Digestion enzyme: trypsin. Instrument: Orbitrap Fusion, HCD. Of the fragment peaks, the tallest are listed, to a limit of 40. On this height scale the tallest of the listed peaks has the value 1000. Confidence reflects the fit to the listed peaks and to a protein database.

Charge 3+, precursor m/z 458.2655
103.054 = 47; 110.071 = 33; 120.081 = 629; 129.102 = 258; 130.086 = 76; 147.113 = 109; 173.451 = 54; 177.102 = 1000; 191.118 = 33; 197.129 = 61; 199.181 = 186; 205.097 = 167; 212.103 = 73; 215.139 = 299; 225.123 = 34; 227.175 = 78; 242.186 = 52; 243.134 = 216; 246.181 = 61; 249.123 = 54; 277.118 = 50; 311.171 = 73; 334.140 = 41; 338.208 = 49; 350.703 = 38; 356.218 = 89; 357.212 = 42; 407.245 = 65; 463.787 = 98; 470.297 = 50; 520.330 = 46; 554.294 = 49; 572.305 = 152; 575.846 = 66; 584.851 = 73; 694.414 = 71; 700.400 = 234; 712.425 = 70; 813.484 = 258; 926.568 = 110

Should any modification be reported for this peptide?
No, none.

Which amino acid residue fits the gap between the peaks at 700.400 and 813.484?
For a gap of 113.084, the match is leucine or isoleucine (L/I), with residue mass 113.084.

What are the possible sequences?
GFEIILKDPNVK
Confidence: near certain

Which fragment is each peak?
120.081  imm(F)
129.102  y(1)-H2O
130.086  y(1)-NH3
147.113  y(1)
177.102  a(2)
199.181  internal II-CO
205.097  b(2)
212.103  internal PN
215.139  internal EI-CO
225.123  internal EI-H2O
227.175  internal II
242.186  internal LK
243.134  internal EI
246.181  y(2)
249.123  internal FE-CO
277.118  internal FE
311.171  internal PNV
334.140  b(3)
338.208  internal EII-H2O
350.703  y(6)(2+)
356.218  internal EII
357.212  internal LKD
407.245  y(7)(2+)
463.787  y(8)(2+)
470.297  internal ILKD
520.330  y(9)(2+)
554.294  y(5)-H2O
572.305  y(5)
575.846  y(10)-H2O(2+)
584.851  y(10)(2+)
700.400  y(6)
813.484  y(7)
926.568  y(8)

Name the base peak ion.
Identity of m/z 177.102: a(2) - the first 2 residues (GF), charge 1+, minus CO.

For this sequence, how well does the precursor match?
Theoretical m/z = 458.2660, thus error = -1.1 ppm.

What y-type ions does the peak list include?
y1, y2, y5, y6, y7, y8, y9 and y10.